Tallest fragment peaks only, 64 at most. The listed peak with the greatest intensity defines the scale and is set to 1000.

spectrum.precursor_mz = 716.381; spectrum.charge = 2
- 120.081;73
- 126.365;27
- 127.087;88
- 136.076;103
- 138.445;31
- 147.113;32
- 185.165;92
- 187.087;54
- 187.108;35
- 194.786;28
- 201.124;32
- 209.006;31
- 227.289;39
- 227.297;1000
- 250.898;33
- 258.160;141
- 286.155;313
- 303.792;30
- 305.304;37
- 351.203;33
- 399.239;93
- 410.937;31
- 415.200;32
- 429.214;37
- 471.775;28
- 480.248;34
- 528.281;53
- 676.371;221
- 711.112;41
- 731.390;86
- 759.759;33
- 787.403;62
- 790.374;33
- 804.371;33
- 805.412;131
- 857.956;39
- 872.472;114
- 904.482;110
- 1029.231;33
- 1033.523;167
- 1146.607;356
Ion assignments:
  147.113 y1
  480.248 y4
  676.371 y6
  805.412 y7
  904.482 y8
  1033.523 y9
  1146.607 y10
  286.155 b2
  399.239 b3
  528.281 b4
  787.403 y7-H2O
  258.160 a2
  429.214 int WLE
Leading candidate: VWLEVEPVGM[+31.9898]LK
Match probability: 0.90
Alternatives: -
PTMs: dioxidation on M10; Source protein: Cell surface glycoprotein MUC18 (MCAM, P43121); Taxon: Homo sapiens; Observed mass: 1430.747 Da

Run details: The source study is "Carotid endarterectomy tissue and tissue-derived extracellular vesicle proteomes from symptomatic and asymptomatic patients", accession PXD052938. Sample species: Homo sapiens. Protease used: trypsin. The spectra come from Orbitrap Exploris 480, and fragmentation was by HCD.